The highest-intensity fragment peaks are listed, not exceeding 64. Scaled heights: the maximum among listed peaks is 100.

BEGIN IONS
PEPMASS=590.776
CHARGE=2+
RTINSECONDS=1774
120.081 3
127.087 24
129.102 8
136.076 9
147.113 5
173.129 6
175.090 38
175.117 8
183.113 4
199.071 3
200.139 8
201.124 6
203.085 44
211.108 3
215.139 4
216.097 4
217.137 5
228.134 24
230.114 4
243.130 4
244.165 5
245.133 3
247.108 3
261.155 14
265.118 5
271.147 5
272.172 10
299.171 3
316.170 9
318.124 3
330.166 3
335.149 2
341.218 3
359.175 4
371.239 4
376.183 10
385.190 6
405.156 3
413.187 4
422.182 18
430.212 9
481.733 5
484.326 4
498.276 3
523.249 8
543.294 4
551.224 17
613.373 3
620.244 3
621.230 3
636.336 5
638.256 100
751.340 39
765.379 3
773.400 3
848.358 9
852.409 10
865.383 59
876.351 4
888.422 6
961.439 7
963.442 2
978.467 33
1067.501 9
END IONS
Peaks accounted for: 175.117 y1+, 335.149 y2+, 422.182 y3+, 551.224 y4+, 638.256 y5+, 751.340 y6+, 865.383 y7+, 978.467 y8+, 203.085 b2+, 316.170 b3+, 430.212 b4+, 543.294 b5+, 318.124 y2-NH3+, 405.156 y3-NH3+, 620.244 y5-H2O+, 621.230 y5-NH3+, 848.358 y7-NH3+, 961.439 y8-NH3+, 413.187 b4-NH3+, 175.090 a2+, 173.129 internal IS-CO, 183.113 internal IS-H2O, 200.139 internal LN-CO, 201.124 internal IS, 217.137 internal ML-CO, 228.134 internal LN, 245.133 internal ML, 330.166 internal ISE, 341.218 internal LNI, 359.175 internal MLN
Peptide candidates:
1. AMLNISESC[+57.0215]R [high, 99%]
Modifications: carbamidomethylation on C9 | Chemical formula: C46H81N15O17S2 | Theoretical neutral mass: 1179.5376 Da | Bonds covered: 8 of 9 | Observed mass: 1179.537 Da

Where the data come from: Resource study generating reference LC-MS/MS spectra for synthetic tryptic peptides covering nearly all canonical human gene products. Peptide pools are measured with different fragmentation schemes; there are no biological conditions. Recorded for this sample: run type: standard. For these spectra the fragmentation method was HCD. Origin: chemical peptide synthesis.